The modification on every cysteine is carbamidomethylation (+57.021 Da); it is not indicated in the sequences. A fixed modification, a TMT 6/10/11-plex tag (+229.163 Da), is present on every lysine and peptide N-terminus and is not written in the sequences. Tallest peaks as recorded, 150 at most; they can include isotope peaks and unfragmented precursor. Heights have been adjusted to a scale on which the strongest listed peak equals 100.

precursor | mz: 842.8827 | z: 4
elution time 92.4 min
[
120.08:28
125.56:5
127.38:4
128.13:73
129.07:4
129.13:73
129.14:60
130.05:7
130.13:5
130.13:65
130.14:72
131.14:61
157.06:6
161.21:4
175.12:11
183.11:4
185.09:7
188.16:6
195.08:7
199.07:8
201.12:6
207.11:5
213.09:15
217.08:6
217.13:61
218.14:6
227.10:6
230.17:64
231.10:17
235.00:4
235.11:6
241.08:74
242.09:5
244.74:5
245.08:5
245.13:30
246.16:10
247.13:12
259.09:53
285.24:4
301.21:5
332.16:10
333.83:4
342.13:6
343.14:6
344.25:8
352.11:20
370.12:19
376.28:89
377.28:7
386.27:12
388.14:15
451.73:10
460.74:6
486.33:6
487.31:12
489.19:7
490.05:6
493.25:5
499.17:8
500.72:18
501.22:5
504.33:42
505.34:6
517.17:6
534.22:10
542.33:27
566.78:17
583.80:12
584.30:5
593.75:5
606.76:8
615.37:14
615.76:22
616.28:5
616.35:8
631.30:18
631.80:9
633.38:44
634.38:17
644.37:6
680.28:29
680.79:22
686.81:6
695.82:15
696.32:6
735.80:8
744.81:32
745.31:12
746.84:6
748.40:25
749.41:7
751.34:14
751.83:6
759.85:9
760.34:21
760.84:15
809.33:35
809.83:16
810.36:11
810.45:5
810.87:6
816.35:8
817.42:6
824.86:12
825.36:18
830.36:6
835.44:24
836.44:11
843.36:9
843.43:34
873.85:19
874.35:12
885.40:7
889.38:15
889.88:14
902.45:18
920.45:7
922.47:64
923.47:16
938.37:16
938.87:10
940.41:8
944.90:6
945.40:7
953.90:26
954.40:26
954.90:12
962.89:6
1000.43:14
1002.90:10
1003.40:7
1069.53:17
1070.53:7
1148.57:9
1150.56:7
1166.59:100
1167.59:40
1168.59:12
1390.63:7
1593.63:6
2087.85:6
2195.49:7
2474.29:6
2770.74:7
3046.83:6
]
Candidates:
#1 RSS(ph)TSGDTEEEEEEEVVPFSSDEQK: 0.35
#2 RSSTS(ph)GDTEEEEEEEVVPFSSDEQK: 0.25
#3 RS(ph)STSGDTEEEEEEEVVPFSSDEQK: 0.25
#4 RSST(ph)SGDTEEEEEEEVVPFSSDEQK: 0.15
Same sequence; the site is what is uncertain.
Protein match: Zinc finger protein 185 (ZNF185, O15231); Residues: 151-175; Neutral mass: 3367.502 Da
Fragment assignments, assuming the first: 120.08 is immonium F, 128.13 is reporter, 129.13 is reporter, 129.14 is reporter, 130.13 is reporter, 130.13 is reporter, 130.14 is reporter, 131.14 is reporter, 199.07 is internal-DT-H2O, 207.11 is internal-FS-CO, 213.09 is internal-TE-H2O, 217.08 is internal-DT, 217.13 is internal-PF-CO, 218.14 is internal-PF-CO M+1, 230.17 is intact tag, 231.10 is internal-TE, 235.11 is internal-FS, 241.08 is internal-EE-H2O, 242.09 is internal-EE-H2O M+1, 245.08 is internal-DE, 245.13 is internal-PF, 259.09 is internal-EE, 332.16 is internal-PFS, 370.12 is internal-EEE-H2O, 376.28 is y1, 377.28 is y1 M+1, 386.27 is b1, 388.14 is internal-EEE, 451.73 is b7-H3PO4++, 486.33 is y2-H2O, 487.31 is y2-NH3, 500.72 is b7++, 501.22 is b7++ M+1, 504.33 is y2, 505.34 is y2 M+1, 517.17 is internal-EEEE, 534.22 is internal-PFSSD, 542.33 is b3-H3PO4, 566.78 is b9-H3PO4++, 583.80 is y8++, 584.30 is y8++ M+1, 606.76 is b9-H2O++, 615.37 is y3-H2O, 615.76 is b9++, 616.35 is y3-NH3, 631.30 is b10-H3PO4++, 631.80 is b10-H3PO4++ M+1, 633.38 is y3, 634.38 is y3 M+1, 680.28 is b10++, 680.79 is b10++ M+1, 695.82 is b11-H3PO4++, 696.32 is b11-H3PO4++ M+1, 735.80 is b11-H2O++, 744.81 is b11++, 745.31 is b11++ M+1, 748.40 is y4, 749.41 is y4 M+1, 760.34 is b12-H3PO4++, 760.84 is b12-H3PO4++ M+1, 809.33 is b12++, 809.83 is b12++ M+1, 810.36 is b5-H2O, 817.42 is y5-H2O, 824.86 is b13-H3PO4++, 825.36 is b13-H3PO4++ M+1, 835.44 is y5, 836.44 is y5 M+1, 873.85 is b13++, 874.35 is b13++ M+1, 885.40 is b6, 889.38 is b14-H3PO4++, 889.88 is b14-H3PO4++ M+1, 902.45 is b7-H3PO4, 922.47 is y6, 923.47 is y6 M+1, 938.37 is b14++, 938.87 is b14++ M+1, 953.90 is b15-H3PO4++, 954.40 is b15-H3PO4++ M+1, 954.90 is b15-H3PO4++ M+2, 1000.43 is b7, 1002.90 is b15++, 1003.40 is b15++ M+1, 1069.53 is y7, 1070.53 is y7 M+1, 1148.57 is y8-H2O, 1166.59 is y8, 1167.59 is y8 M+1, 1168.59 is y8 M+2, 1390.63 is b11-H3PO4

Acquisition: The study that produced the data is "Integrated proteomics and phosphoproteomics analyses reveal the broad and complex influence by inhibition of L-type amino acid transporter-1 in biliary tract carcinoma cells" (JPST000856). The sample comes from Homo sapiens. Recorded for this sample: strain: KKU-213; material: biliary tract cancer cells; extract: whole proteome. The digesting enzyme was trypsin. Instrument of acquisition: Q Exactive.